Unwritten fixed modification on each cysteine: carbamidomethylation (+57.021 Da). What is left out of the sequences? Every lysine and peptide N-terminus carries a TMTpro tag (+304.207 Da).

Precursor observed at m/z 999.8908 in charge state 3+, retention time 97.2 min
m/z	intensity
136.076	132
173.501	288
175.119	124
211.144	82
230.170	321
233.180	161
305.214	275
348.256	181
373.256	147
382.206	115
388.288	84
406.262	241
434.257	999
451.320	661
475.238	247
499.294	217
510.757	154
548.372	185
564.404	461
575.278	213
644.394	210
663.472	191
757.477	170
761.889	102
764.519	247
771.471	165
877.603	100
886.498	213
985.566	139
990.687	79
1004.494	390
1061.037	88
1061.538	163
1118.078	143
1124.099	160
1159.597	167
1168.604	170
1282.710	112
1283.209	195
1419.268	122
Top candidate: EPLIYESDRDGAIEDIITVLK (99%)
Modified residues: only the fixed ones
Chemical formula: C122[13C]14H223N27[15N]4O43
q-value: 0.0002
Organism: Rattus norvegicus
Observed mass: 2996.651 Da
Labelled peaks: 434.257 b1, 451.320 y1, 564.404 y2, 1004.494 b15^2, 305.214 whole tag, 764.519 y4, 406.262 a1, 644.394 b3, 1283.209 y20^2 iso1, 663.472 y3, 757.477 b4, 1159.597 b18-NH3^2, 1061.538 b16^2 iso1, 136.076 imm(Y), 1282.710 y20^2, 761.889 b10^2, 877.603 y5, 1061.037 b16^2, 211.144 internal-PL, 990.687 y6

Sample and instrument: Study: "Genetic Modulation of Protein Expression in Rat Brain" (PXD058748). Sample species: Rattus norvegicus. Conditions of this sample: material: whole brain. Protease for the digest: trypsin. How were the spectra acquired? On Orbitrap Fusion, using HCD.